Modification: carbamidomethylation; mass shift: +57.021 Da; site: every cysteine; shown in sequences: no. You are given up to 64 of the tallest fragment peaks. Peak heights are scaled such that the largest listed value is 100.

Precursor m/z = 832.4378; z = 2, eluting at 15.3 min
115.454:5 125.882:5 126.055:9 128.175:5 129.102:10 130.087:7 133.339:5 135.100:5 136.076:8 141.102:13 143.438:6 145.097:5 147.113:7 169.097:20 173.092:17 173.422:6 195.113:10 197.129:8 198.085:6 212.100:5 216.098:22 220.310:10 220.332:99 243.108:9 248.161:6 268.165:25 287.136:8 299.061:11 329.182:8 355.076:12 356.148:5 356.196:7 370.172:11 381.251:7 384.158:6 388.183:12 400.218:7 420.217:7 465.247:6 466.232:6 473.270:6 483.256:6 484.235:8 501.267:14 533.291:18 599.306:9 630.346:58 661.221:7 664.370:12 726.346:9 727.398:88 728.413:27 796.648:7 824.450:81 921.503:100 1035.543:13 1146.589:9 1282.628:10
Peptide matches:
1. TASQLQNPPPPPSTTK [99%]
PTMs: none | Elemental formula: C72H118N20O25 | Calculated mass: 1662.8577 Da | Error: +2.0 ppm | Backbone bonds with an ion: 11 of 15 | Protein: Sphingolipid long chain base-responsive protein PIL1 (PIL1, P53252) | Location: 14-29 | Organism: Saccharomyces cerevisiae | Neutral mass: 1662.861 Da | Cleavage: one end was not made by the enzyme | Residues the ladder does not order: T1-A2, S3-Q4, P12-T14
Peaks accounted for: 129.102 y1-H2O | 130.087 y1-NH3 | 145.097 a2 | 147.113 y1 | 173.092 b2 | 195.113 internal-PP | 198.085 internal-SQ-H2O | 216.098 internal-SQ | 243.108 internal-QN | 248.161 y2 | 287.136 internal-ASQ | 329.182 internal-SQL | 356.196 internal-LQN | 370.172 b4-H2O | 388.183 b4 | 400.218 internal-ASQL | 473.270 a5 | 483.256 b5-H2O | 501.267 b5 | 533.291 y5 | 630.346 y6 | 726.346 b7-NH3 | 727.398 y7 | 824.450 y8 | 921.503 y9 | 1035.543 y10 | 1146.589 y11-NH3

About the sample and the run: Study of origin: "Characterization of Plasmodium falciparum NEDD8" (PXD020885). The specimen is from Saccharomyces cerevisiae. Recorded for this sample: strain: BY4741; material: anti-HA immunoprecipitate of cell lysate; genotype: rub1 deletion expressing HA-tagged P. falciparum NEDD8; treatment: anti-HA immunoprecipitation; medium: YPD; extract: in-gel tryptic digest. Proteins were subjected to digestion with trypsin. Mass spectrometer Q Exactive HF, fragmentation HCD.